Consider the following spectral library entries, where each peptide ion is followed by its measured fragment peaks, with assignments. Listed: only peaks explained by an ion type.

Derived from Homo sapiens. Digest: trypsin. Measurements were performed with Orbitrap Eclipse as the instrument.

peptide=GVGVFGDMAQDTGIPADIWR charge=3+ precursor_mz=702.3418
120.081:40 (imm F)
129.101:57 (a2)
175.118:26 (y1)
214.118:34 (b3)
285.192:55 (a4)
313.186:34 (b4)
361.193:28 (y2)
379.203:344 (y6^2)
474.281:73 (y3)
589.310:82 (y4)
660.347:110 (y5)
740.379:30 (y6-17)
757.400:999 (y6)
927.505:94 (y8)
1217.528:71 (b13-18)
1235.539:124 (b13)
Confidence: high